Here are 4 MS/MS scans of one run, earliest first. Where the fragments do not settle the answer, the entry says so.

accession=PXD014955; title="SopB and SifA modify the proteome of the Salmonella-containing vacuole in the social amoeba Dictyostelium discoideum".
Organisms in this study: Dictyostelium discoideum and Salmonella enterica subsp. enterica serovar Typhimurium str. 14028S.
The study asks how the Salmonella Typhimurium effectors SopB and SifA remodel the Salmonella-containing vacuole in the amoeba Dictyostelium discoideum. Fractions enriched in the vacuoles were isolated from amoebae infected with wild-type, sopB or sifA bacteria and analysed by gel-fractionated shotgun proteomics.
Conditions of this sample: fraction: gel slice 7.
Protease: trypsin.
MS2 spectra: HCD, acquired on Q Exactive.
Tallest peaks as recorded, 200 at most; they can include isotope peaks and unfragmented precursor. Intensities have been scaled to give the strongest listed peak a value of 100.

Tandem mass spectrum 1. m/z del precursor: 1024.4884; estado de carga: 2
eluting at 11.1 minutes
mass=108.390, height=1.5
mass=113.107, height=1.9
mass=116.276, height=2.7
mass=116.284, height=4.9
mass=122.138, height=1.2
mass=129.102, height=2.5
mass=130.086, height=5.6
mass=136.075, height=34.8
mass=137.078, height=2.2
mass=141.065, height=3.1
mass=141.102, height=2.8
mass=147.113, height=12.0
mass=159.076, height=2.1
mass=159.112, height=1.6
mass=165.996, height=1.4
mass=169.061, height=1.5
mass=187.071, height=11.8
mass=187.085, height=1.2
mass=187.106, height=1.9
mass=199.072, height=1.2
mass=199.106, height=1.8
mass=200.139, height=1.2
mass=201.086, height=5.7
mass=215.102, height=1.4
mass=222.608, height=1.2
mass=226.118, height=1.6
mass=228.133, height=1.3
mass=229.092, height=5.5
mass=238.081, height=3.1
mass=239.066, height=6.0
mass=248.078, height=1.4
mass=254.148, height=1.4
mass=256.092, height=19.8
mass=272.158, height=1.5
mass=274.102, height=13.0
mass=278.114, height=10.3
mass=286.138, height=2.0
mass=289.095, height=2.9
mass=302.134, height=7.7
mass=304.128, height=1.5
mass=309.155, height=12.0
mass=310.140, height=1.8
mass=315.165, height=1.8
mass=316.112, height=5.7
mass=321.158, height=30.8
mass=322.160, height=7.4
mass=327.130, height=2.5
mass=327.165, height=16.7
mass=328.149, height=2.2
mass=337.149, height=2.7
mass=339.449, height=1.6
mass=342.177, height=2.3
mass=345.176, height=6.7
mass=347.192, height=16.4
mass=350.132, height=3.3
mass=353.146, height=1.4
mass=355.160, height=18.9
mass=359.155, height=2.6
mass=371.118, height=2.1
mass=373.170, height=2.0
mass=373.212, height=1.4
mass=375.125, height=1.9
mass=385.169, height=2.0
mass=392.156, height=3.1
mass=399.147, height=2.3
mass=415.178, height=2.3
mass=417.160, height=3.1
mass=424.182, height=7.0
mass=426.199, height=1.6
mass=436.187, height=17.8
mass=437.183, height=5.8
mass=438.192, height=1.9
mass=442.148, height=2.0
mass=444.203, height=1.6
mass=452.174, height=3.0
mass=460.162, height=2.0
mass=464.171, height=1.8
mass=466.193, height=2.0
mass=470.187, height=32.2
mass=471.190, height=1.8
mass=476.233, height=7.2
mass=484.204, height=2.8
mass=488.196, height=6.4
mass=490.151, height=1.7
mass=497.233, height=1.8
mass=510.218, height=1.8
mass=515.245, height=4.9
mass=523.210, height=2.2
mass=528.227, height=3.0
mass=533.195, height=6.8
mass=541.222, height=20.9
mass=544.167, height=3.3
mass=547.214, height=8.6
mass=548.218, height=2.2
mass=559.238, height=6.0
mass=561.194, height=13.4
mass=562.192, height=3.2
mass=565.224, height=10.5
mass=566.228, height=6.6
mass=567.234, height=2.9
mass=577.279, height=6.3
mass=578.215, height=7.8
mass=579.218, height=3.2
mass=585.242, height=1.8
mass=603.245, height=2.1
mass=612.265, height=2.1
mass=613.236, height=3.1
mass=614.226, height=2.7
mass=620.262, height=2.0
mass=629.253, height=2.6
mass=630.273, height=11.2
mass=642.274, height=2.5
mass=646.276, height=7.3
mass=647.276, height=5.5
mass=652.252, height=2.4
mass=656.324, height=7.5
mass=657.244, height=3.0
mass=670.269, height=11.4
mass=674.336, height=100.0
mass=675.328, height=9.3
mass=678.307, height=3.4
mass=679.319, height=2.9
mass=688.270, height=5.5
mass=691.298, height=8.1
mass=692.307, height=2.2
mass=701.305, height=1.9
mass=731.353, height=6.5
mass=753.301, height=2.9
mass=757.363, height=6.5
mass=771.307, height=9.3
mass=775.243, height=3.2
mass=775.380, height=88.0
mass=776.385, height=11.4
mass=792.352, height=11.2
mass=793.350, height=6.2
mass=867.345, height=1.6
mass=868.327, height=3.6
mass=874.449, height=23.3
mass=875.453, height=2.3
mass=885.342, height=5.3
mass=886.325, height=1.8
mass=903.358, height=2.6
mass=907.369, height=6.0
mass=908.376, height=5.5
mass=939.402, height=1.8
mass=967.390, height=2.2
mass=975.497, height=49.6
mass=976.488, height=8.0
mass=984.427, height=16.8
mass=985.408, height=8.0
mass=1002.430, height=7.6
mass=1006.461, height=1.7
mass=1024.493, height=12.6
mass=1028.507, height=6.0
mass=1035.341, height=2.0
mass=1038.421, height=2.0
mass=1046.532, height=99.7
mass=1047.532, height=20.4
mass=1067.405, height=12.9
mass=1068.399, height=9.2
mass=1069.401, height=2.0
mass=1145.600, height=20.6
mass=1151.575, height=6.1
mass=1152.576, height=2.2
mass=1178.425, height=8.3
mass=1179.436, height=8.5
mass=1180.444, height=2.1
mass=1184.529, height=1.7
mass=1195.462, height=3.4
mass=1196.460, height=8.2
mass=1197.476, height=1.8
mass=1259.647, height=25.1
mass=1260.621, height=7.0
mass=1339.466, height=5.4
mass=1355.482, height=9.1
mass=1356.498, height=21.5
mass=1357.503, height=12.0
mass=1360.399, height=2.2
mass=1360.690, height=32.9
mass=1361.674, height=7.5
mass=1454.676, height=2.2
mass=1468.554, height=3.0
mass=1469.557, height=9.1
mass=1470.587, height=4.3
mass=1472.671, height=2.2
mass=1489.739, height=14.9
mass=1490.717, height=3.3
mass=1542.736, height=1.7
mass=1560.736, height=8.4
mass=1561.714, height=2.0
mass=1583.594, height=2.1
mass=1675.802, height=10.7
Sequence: EGSVDAETNVATVTPTEGE[Methyl]K [85%] / something else [15%]
Ion assignments: 129.102 y1-H2O; 130.086 y1-NH3; 147.113 y1; 159.076 a2; 159.112 SV-CO internal; 169.061 b2-H2O; 187.071 b2; 187.106 SV internal; 199.106 TP internal; 201.086 AE internal; 215.102 VD internal; 256.092 b3-H2O; 272.158 y2-H2O; 274.102 b3; 286.138 VDA internal; 302.134 SVD internal; 310.140 PTE-H2O internal; 315.165 TNV internal; 316.112 DAE internal; 328.149 PTE internal; 345.176 a4; 347.192 y3; 355.160 b4-H2O; 359.155 GSVD internal; 373.170 b4; 385.169 PTEG internal; 415.178 VDAE internal; 417.160 DAET internal; 470.187 b5-H2O; 471.190 b5-H2O iso1; 476.233 y4; 488.196 b5; 528.227 PTEGE[Methyl] internal; 541.222 b6-H2O; 559.238 b6; 577.279 y5; 656.324 y6-H2O; 670.269 b7-H2O; 674.336 y6; 688.270 b7; 757.363 y7-H2O; 771.307 b8-H2O; 775.380 y7; 776.385 y7 iso1; 874.449 y8; 875.453 y8 iso1; 903.358 b9; 975.497 y9; 984.427 b10-H2O; 985.408 b10-NH3; 1002.430 b10; 1046.532 y10; 1047.532 y10 iso1; 1145.600 y11; 1259.647 y12; 1360.690 y13; 1454.676 b15-NH3; 1489.739 y14; 1675.802 y16

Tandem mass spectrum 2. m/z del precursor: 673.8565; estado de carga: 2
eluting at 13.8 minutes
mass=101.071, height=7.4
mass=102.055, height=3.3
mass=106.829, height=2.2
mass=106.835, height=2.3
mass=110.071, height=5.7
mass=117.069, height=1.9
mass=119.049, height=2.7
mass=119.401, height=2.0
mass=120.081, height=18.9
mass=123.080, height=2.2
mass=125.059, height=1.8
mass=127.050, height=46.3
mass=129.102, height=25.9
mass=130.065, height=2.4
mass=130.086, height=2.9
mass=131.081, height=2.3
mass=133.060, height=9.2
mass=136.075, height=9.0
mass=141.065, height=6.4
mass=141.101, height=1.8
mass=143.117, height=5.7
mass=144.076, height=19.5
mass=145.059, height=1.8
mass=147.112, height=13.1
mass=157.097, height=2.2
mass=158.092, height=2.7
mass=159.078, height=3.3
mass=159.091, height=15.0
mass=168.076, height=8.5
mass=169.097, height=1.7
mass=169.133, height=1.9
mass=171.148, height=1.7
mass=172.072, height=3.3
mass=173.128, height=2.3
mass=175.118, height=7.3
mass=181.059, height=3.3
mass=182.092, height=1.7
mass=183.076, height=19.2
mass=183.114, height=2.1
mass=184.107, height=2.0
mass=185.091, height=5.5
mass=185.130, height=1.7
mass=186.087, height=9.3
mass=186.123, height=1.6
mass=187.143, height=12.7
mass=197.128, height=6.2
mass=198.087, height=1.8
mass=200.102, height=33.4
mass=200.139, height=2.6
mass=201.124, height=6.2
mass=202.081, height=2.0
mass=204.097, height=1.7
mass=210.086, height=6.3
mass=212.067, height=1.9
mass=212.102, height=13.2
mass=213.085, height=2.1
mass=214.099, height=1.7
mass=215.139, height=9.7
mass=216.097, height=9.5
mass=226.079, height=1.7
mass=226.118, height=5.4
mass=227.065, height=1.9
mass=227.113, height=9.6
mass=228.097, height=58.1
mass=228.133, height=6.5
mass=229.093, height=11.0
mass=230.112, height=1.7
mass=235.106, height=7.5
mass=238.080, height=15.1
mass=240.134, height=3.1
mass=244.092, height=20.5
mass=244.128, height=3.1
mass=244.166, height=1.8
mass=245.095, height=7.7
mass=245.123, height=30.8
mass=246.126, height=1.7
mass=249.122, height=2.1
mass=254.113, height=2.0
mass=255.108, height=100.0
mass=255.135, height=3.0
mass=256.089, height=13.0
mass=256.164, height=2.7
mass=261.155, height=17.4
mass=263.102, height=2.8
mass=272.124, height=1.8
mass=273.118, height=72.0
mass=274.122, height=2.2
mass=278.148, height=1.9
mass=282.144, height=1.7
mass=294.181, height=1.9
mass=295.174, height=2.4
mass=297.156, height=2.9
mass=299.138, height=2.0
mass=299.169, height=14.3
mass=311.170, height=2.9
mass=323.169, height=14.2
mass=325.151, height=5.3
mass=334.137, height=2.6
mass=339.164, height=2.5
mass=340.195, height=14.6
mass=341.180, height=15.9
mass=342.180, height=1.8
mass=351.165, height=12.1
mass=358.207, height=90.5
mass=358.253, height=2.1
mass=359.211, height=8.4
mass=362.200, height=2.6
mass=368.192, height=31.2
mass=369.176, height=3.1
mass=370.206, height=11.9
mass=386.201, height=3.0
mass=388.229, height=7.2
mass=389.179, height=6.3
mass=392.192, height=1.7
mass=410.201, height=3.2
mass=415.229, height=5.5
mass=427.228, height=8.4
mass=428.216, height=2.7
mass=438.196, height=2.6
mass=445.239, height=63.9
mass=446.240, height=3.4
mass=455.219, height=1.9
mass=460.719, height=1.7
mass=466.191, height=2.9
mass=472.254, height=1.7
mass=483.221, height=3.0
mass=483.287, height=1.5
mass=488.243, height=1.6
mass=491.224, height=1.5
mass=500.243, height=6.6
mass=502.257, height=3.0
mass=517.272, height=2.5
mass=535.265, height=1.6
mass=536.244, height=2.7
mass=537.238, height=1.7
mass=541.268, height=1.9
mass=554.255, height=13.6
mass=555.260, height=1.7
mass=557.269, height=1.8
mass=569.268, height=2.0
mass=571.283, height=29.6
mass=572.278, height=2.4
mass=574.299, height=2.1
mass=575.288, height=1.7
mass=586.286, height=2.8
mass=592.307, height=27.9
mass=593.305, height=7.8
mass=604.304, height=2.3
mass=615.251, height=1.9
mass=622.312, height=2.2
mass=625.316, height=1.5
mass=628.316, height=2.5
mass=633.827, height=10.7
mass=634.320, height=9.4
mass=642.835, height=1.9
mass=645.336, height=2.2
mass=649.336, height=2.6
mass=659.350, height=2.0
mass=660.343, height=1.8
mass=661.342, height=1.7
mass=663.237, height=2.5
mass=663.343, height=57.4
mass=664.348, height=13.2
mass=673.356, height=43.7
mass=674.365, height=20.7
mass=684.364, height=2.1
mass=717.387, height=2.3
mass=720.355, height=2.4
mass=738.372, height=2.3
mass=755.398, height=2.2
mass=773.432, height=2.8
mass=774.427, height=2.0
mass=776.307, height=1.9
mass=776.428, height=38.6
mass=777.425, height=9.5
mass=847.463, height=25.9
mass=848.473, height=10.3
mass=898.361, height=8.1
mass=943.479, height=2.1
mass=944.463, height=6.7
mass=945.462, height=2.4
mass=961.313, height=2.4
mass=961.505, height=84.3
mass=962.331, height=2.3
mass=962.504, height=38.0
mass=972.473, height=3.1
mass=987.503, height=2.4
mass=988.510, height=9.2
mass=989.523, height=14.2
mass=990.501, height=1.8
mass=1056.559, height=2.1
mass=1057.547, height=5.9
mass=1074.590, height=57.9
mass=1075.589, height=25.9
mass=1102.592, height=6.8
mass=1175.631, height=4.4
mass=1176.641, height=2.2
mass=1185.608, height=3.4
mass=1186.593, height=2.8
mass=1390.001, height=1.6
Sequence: [Carbamidomethyl]-NTINALAFSPNK [75%] / something else [25%]
Ion assignments: 120.081 imm. F; 129.102 y1-H2O; 130.086 y1-NH3; 144.076 a1; 147.112 y1; 157.097 SP-CO internal; 158.092 NA-CO internal; 172.072 b1; 184.107 PN-CO internal; 185.091 SP internal; 186.087 NA internal; 187.143 TI-CO internal; 197.128 TI-H2O internal; 200.139 IN-CO internal; 212.102 PN internal; 215.139 TI internal; 228.133 IN internal; 235.106 FS internal; 244.128 y2-NH3; 245.123 a2; 246.126 a2 iso1; 255.108 b2-H2O; 256.089 b2-NH3; 256.164 ALA internal; 261.155 y2; 273.118 b2; 274.122 b2 iso1; 299.169 INA internal; 323.169 y6-H2O++; 340.195 y3-H2O; 341.180 y3-NH3; 342.180 y3-NH3 iso1; 358.207 y3; 359.211 y3 iso1; 368.192 b3-H2O; 369.176 b3-NH3; 370.206 NALA internal; 386.201 b3; 415.229 y8-H2O++; 427.228 y4-H2O; 428.216 y4-NH3; 445.239 y4; 446.240 y4 iso1; 472.254 y9-H2O++; 483.221 b4-NH3; 500.243 b4; 554.255 b5-NH3; 555.260 b5-NH3 iso1; 571.283 b5; 574.299 y5-H2O; 592.307 y5; 593.305 y5 iso1; 645.336 y6-H2O; 663.343 y6; 664.348 y6 iso1; 684.364 b6; 738.372 b7-NH3; 755.398 b7; 776.428 y7; 777.425 y7 iso1; 847.463 y8; 848.473 y8 iso1; 961.505 y9; 962.504 y9 iso1; 972.473 b9-NH3; 1074.590 y10; 1075.589 y10 iso1; 1175.631 y11; 1176.641 y11 iso1

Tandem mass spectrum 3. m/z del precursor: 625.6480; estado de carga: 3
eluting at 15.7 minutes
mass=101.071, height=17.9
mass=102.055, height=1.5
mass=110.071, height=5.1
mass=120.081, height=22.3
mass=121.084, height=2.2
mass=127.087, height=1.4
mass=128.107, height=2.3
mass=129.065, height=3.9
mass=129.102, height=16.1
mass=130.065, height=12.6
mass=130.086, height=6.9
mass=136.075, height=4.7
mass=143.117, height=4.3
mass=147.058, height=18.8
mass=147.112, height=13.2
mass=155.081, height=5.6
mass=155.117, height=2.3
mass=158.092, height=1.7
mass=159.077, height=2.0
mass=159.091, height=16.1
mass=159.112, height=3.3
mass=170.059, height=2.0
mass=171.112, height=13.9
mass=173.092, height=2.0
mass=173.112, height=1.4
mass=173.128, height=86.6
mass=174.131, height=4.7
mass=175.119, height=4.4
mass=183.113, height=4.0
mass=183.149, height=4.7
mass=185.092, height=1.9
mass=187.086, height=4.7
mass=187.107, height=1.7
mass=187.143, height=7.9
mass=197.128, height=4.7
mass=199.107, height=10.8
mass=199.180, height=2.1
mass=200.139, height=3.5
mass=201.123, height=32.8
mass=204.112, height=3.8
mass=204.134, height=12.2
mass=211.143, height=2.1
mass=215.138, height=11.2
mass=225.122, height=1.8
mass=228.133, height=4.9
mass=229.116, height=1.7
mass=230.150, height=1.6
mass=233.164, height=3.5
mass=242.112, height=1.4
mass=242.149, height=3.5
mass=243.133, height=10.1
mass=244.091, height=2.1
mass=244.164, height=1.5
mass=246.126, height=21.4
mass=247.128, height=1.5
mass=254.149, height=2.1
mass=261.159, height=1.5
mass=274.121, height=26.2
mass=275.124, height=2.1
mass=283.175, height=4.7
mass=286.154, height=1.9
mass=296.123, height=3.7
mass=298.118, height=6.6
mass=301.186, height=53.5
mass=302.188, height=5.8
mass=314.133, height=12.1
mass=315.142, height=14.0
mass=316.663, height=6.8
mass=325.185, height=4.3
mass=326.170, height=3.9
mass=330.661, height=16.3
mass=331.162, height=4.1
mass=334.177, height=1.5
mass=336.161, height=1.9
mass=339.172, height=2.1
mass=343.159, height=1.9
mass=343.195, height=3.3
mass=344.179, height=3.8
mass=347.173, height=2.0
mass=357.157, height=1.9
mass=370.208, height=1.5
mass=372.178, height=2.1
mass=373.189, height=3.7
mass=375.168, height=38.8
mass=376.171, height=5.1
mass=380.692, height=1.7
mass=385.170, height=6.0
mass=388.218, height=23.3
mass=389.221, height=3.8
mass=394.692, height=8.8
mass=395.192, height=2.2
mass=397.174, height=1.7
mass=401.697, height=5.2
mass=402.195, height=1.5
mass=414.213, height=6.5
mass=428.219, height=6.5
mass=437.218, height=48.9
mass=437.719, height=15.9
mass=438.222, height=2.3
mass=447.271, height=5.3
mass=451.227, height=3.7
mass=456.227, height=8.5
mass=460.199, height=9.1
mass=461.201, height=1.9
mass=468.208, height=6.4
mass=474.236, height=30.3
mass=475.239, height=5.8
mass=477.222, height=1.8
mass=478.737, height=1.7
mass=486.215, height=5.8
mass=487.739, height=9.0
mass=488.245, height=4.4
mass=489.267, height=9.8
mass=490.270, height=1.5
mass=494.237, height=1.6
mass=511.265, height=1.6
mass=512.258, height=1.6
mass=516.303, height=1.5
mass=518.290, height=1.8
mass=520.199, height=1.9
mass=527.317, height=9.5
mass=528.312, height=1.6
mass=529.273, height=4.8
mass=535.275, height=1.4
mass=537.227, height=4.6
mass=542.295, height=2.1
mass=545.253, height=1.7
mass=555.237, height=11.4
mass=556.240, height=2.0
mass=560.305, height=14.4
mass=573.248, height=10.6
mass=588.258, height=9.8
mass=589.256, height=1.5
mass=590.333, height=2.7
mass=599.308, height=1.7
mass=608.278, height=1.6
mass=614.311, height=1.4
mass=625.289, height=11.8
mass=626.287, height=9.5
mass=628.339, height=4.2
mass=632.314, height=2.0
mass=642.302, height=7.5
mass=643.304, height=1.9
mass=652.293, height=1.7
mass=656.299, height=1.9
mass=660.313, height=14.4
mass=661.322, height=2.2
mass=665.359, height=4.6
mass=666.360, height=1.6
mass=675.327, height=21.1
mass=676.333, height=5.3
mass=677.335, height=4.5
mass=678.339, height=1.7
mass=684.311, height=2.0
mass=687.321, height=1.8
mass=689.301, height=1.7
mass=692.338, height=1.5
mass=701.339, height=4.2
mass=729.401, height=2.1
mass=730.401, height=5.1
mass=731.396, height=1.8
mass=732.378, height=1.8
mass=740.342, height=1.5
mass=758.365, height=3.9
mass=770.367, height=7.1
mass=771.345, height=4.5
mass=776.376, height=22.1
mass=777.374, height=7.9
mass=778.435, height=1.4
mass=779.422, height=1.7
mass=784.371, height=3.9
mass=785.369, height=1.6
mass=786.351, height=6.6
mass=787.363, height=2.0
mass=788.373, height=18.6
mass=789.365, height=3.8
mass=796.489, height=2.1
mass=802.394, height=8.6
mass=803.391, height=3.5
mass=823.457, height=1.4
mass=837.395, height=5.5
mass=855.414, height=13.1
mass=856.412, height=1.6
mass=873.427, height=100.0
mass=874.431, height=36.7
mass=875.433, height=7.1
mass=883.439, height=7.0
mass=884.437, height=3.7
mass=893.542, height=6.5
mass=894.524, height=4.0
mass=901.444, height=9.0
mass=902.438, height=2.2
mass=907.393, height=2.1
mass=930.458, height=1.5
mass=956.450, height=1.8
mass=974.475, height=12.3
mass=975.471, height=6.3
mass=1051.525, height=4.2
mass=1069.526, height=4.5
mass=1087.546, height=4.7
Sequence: unassigned

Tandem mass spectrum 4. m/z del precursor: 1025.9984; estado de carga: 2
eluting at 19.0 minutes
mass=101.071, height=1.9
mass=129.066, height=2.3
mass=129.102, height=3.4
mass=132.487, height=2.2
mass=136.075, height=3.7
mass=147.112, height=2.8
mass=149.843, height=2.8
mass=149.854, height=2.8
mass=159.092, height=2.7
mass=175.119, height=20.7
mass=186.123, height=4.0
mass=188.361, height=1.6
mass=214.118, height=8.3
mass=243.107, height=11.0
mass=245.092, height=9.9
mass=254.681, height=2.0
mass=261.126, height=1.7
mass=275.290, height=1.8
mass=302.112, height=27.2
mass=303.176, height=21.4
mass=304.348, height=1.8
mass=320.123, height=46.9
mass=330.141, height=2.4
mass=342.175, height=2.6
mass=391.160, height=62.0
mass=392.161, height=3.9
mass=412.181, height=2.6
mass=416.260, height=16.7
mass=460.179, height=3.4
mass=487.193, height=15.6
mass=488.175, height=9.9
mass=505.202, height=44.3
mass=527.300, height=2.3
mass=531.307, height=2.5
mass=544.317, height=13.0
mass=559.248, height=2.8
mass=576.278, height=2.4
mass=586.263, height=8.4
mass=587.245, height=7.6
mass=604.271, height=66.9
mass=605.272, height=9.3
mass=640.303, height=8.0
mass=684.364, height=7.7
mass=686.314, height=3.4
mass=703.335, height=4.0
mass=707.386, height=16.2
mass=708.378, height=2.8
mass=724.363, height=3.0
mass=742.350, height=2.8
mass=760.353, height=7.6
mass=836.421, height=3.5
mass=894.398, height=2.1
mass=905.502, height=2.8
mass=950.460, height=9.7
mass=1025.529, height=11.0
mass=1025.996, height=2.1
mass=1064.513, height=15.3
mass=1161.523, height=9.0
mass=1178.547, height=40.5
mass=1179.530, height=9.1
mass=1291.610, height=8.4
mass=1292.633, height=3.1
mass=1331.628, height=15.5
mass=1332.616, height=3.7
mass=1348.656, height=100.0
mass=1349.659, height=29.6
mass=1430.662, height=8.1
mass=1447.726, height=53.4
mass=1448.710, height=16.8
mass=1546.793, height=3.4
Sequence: [Formyl]-FSGANVVGLNNNEYQIQR [50%] / FS[Formyl]GANVVGLNNNEYQIQR [40%] / something else [10%]
Too few site-determining ions to place the modification firmly.
Ion assignments (first sequence): 101.071 imm. Q; 129.066 GA internal; 136.075 imm. Y; 175.119 y1; 186.123 NV-CO internal; 214.118 NV internal; 243.107 GAN internal; 245.092 b2-H2O; 302.112 b3-H2O; 303.176 y2; 320.123 b3; 330.141 SGAN internal; 342.175 LNN internal; 391.160 b4; 392.161 b4 iso1; 416.260 y3; 487.193 b5-H2O; 488.175 b5-NH3; 505.202 b5; 527.300 y4-NH3; 544.317 y4; 576.278 a6; 586.263 b6-H2O; 587.245 b6-NH3; 604.271 b6; 605.272 b6 iso1; 686.314 b7-NH3; 703.335 b7; 707.386 y5; 724.363 y12++; 742.350 b8-H2O; 760.353 b8; 836.421 y6; 950.460 y7; 1025.996 p++; 1064.513 y8; 1161.523 y9-NH3; 1178.547 y9; 1331.628 y11-NH3; 1348.656 y11; 1349.659 y11 iso1; 1447.726 y12; 1546.793 y13